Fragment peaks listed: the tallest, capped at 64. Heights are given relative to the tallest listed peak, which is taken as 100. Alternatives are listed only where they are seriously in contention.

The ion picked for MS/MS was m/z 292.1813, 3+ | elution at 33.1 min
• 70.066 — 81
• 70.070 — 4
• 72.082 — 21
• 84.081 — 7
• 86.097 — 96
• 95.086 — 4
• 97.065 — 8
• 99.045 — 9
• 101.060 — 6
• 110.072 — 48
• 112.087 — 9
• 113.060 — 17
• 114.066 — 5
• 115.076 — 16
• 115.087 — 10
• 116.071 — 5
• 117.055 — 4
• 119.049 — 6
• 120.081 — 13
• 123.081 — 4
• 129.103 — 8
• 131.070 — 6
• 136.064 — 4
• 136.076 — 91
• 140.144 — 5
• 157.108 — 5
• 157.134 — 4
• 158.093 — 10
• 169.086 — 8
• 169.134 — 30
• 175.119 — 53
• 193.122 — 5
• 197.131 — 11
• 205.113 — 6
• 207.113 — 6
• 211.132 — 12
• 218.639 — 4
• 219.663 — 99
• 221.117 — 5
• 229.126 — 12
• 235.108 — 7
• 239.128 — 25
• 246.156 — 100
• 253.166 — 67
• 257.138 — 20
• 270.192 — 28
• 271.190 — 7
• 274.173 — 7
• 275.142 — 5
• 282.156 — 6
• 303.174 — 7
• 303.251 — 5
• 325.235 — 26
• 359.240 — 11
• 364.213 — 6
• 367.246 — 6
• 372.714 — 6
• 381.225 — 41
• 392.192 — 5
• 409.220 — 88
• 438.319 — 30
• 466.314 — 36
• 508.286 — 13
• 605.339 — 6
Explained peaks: 70.066: Imm-P, 72.082: Imm-V, 86.097: Imm-L/I, 112.087: Imm-R-NH3, 136.076: Imm-Y, 157.108: y(1)-H2O, 158.093: y(1)-NH3, 169.134: PV-CO internal, 175.119: y(1), 197.131: PV internal, 205.113: y(3)++, 207.113: YA-CO internal, 229.126: y(2)-NH3, 235.108: YA internal, 246.156: y(2), 253.166: b(2)-NH3, 270.192: b(2), 303.174: y(5)++, 367.246: b(3), 372.714: y(6)-NH3++, 381.225: y(6)++, 392.192: y(3)-NH3, 409.220: y(3), 438.319: a(4), 466.314: b(4), 508.286: y(4), 605.339: y(5)
Ranked matches:
1. LRPVYAR: 99%
Mods: none
Theoretical neutral mass: 873.5185 Da
Precursor error: +4.1 ppm
Share of listed intensity explained: 66%
Bond coverage: 6 of 6
Species: Homo sapiens
Measured neutral mass: 873.522 Da
Stretches of unproven order: none

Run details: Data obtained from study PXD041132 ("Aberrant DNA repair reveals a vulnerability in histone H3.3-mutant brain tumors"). Organism of origin: Homo sapiens. Proteins were digested with trypsin. Precursors were fragmented using HCD; instrument: Q Exactive HF.